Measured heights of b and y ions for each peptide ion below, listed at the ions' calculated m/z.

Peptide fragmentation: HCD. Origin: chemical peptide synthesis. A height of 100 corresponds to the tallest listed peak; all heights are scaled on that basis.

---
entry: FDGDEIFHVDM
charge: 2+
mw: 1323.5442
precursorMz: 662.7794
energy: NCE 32
msms:
- moz: 150.058
  i: 23
  assignment: "y1+"
- moz: 263.103
  i: 100
  assignment: "b2+"
- moz: 265.085
  i: 25
  assignment: "y2+"
- moz: 320.124
  i: 23
  assignment: "b3+"
- moz: 435.151
  i: 20
  assignment: "b4+"
- moz: 501.213
  i: 86
  assignment: "y4+"
- moz: 564.194
  i: 8
  assignment: "b5+"
- moz: 648.281
  i: 66
  assignment: "y5+"
- moz: 677.278
  i: 11
  assignment: "b6+"
- moz: 761.365
  i: 28
  assignment: "y6+"
- moz: 890.408
  i: 28
  assignment: "y7+"
- moz: 961.405
  i: 8
  assignment: "b8+"
- moz: 1005.435
  i: 15
  assignment: "y8+"
- moz: 1062.456
  i: 91
  assignment: "y9+"
- moz: 1177.483
  i: 67
  assignment: "y10+"

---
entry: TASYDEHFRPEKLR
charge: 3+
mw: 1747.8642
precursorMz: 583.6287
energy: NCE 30
msms:
- moz: 173.092
  i: 17
  assignment: "b2+"
- moz: 175.119
  i: 5
  assignment: "y1+"
- moz: 260.124
  i: 3
  assignment: "b3+"
- moz: 288.203
  i: 2
  assignment: "y2+"
- moz: 399.751
  i: 2
  assignment: "y6++"
- moz: 416.298
  i: 2
  assignment: "y3+"
- moz: 473.285
  i: 2
  assignment: "y7++"
- moz: 541.815
  i: 6
  assignment: "y8++"
- moz: 606.336
  i: 13
  assignment: "y9++"
- moz: 642.393
  i: 2
  assignment: "y5+"
- moz: 663.849
  i: 20
  assignment: "y10++"
- moz: 745.381
  i: 21
  assignment: "y11++"
- moz: 788.897
  i: 100
  assignment: "y12++"
- moz: 824.416
  i: 14
  assignment: "y13++"

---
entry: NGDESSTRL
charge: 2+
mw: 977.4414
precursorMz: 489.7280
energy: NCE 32
msms:
- moz: 132.102
  i: 6
  assignment: "y1+"
- moz: 172.072
  i: 33
  assignment: "b2+"
- moz: 282.161
  i: 3
  assignment: "y5++"
- moz: 287.099
  i: 16
  assignment: "b3+"
- moz: 288.203
  i: 6
  assignment: "y2+"
- moz: 389.251
  i: 15
  assignment: "y3+"
- moz: 476.283
  i: 53
  assignment: "y4+"
- moz: 563.315
  i: 100
  assignment: "y5+"
- moz: 692.357
  i: 66
  assignment: "y6+"
- moz: 807.384
  i: 43
  assignment: "y7+"
- moz: 864.406
  i: 44
  assignment: "y8+"

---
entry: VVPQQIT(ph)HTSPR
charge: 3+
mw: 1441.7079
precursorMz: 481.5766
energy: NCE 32
msms:
- moz: 175.119
  i: 31
  assignment: "y1+"
- moz: 199.144
  i: 74
  assignment: "b2+"
- moz: 272.172
  i: 39
  assignment: "y2+"
- moz: 359.204
  i: 56
  assignment: "y3+"
- moz: 460.251
  i: 100
  assignment: "y4+"
- moz: 597.310
  i: 59
  assignment: "y5+"
- moz: 622.793
  i: 96
  assignment: "y10++"

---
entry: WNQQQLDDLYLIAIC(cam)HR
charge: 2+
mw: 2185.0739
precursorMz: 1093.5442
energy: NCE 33
msms:
- moz: 175.119
  i: 24
  assignment: "y1+"
- moz: 301.130
  i: 21
  assignment: "b2+"
- moz: 312.178
  i: 14
  assignment: "y2+"
- moz: 429.188
  i: 17
  assignment: "b3+"
- moz: 472.209
  i: 57
  assignment: "y3+"
- moz: 557.247
  i: 10
  assignment: "b4+"
- moz: 585.293
  i: 28
  assignment: "y4+"
- moz: 656.330
  i: 100
  assignment: "y5+"
- moz: 685.305
  i: 9
  assignment: "b5+"
- moz: 769.414
  i: 41
  assignment: "y6+"
- moz: 798.389
  i: 6
  assignment: "b6+"
- moz: 882.498
  i: 47
  assignment: "y7+"
- moz: 1045.561
  i: 48
  assignment: "y8+"
- moz: 1158.645
  i: 35
  assignment: "y9+"
- moz: 1273.672
  i: 31
  assignment: "y10+"
- moz: 1388.699
  i: 49
  assignment: "y11+"
- moz: 1501.783
  i: 41
  assignment: "y12+"
- moz: 1629.842
  i: 22
  assignment: "y13+"
- moz: 1757.900
  i: 14
  assignment: "y14+"

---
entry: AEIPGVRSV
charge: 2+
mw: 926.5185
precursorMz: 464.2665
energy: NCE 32
msms:
- moz: 201.087
  i: 38
  assignment: "b2+"
- moz: 307.685
  i: 38
  assignment: "y6++"
- moz: 314.171
  i: 1
  assignment: "b3+"
- moz: 361.219
  i: 1
  assignment: "y3+"
- moz: 364.227
  i: 2
  assignment: "y7++"
- moz: 460.288
  i: 2
  assignment: "y4+"
- moz: 517.309
  i: 15
  assignment: "y5+"
- moz: 614.362
  i: 100
  assignment: "y6+"
- moz: 727.446
  i: 7
  assignment: "y7+"

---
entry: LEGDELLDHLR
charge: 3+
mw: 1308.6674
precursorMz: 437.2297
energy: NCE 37
msms:
- moz: 175.119
  i: 38
  assignment: "y1+"
- moz: 213.135
  i: 7
  assignment: "y3++"
- moz: 243.134
  i: 17
  assignment: "b2+"
- moz: 270.648
  i: 4
  assignment: "y4++"
- moz: 288.203
  i: 20
  assignment: "y2+"
- moz: 327.190
  i: 7
  assignment: "y5++"
- moz: 383.732
  i: 6
  assignment: "y6++"
- moz: 415.182
  i: 5
  assignment: "b4+"
- moz: 425.262
  i: 100
  assignment: "y3+"
- moz: 448.253
  i: 1
  assignment: "y7++"
- moz: 505.767
  i: 1
  assignment: "y8++"
- moz: 534.278
  i: 1
  assignment: "y9++"
- moz: 540.289
  i: 60
  assignment: "y4+"
- moz: 544.225
  i: 1
  assignment: "b5+"
- moz: 653.373
  i: 72
  assignment: "y5+"
- moz: 766.457
  i: 27
  assignment: "y6+"
- moz: 895.500
  i: 8
  assignment: "y7+"
- moz: 1010.527
  i: 3
  assignment: "y8+"
- moz: 1067.548
  i: 2
  assignment: "y9+"

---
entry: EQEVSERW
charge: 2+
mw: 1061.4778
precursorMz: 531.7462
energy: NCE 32
msms:
- moz: 205.097
  i: 3
  assignment: "y1+"
- moz: 258.108
  i: 9
  assignment: "b2+"
- moz: 289.140
  i: 1
  assignment: "y4++"
- moz: 361.198
  i: 10
  assignment: "y2+"
- moz: 387.151
  i: 3
  assignment: "b3+"
- moz: 490.241
  i: 13
  assignment: "y3+"
- moz: 577.273
  i: 100
  assignment: "y4+"
- moz: 676.341
  i: 42
  assignment: "y5+"
- moz: 805.384
  i: 57
  assignment: "y6+"
- moz: 933.442
  i: 1
  assignment: "y7+"

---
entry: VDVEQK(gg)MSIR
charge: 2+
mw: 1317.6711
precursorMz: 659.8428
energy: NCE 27
msms:
- moz: 175.119
  i: 33
  assignment: "y1+"
- moz: 215.103
  i: 44
  assignment: "b2+"
- moz: 288.203
  i: 11
  assignment: "y2+"
- moz: 314.171
  i: 34
  assignment: "b3+"
- moz: 375.235
  i: 45
  assignment: "y3+"
- moz: 438.740
  i: 15
  assignment: "y6++"
- moz: 443.214
  i: 18
  assignment: "b4+"
- moz: 503.261
  i: 23
  assignment: "y7++"
- moz: 506.276
  i: 63
  assignment: "y4+"
- moz: 552.795
  i: 76
  assignment: "y8++"
- moz: 571.272
  i: 13
  assignment: "b5+"
- moz: 610.309
  i: 47
  assignment: "y9++"
- moz: 748.413
  i: 71
  assignment: "y5+"
- moz: 813.410
  i: 14
  assignment: "b6+"
- moz: 876.472
  i: 96
  assignment: "y6+"
- moz: 944.451
  i: 13
  assignment: "b7+"
- moz: 1005.515
  i: 100
  assignment: "y7+"
- moz: 1104.583
  i: 29
  assignment: "y8+"
- moz: 1219.610
  i: 12
  assignment: "y9+"

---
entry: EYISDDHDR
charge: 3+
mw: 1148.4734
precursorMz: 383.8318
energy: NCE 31
msms:
- moz: 175.119
  i: 42
  assignment: "y1+"
- moz: 214.106
  i: 28
  assignment: "y3++"
- moz: 271.620
  i: 45
  assignment: "y4++"
- moz: 290.146
  i: 29
  assignment: "y2+"
- moz: 329.133
  i: 40
  assignment: "y5++"
- moz: 372.649
  i: 100
  assignment: "y6++"
- moz: 427.205
  i: 58
  assignment: "y3+"
- moz: 429.191
  i: 8
  assignment: "y7++"
- moz: 542.232
  i: 44
  assignment: "y4+"
- moz: 657.259
  i: 31
  assignment: "y5+"
- moz: 744.291
  i: 64
  assignment: "y6+"

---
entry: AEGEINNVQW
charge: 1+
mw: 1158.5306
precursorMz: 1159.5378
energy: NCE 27
msms:
- moz: 201.087
  i: 4
  assignment: "b2+"
- moz: 333.156
  i: 32
  assignment: "y2+"
- moz: 387.151
  i: 23
  assignment: "b4+"
- moz: 432.224
  i: 4
  assignment: "y3+"
- moz: 500.235
  i: 17
  assignment: "b5+"
- moz: 546.267
  i: 3
  assignment: "y4+"
- moz: 614.278
  i: 19
  assignment: "b6+"
- moz: 660.310
  i: 8
  assignment: "y5+"
- moz: 728.321
  i: 36
  assignment: "b7+"
- moz: 773.394
  i: 5
  assignment: "y6+"
- moz: 827.389
  i: 100
  assignment: "b8+"
- moz: 955.448
  i: 24
  assignment: "b9+"
- moz: 959.458
  i: 4
  assignment: "y8+"

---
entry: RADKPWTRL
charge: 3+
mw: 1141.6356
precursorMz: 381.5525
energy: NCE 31
msms:
- moz: 132.102
  i: 3
  assignment: "y1+"
- moz: 228.146
  i: 12
  assignment: "b2+"
- moz: 284.664
  i: 10
  assignment: "b5++"
- moz: 288.203
  i: 4
  assignment: "y2+"
- moz: 336.695
  i: 28
  assignment: "y5++"
- moz: 343.172
  i: 79
  assignment: "b3+"
- moz: 377.703
  i: 2
  assignment: "b6++"
- moz: 389.251
  i: 51
  assignment: "y3+"
- moz: 471.267
  i: 56
  assignment: "b4+"
- moz: 575.330
  i: 100
  assignment: "y4+"
- moz: 672.383
  i: 50
  assignment: "y5+"
- moz: 800.478
  i: 2
  assignment: "y6+"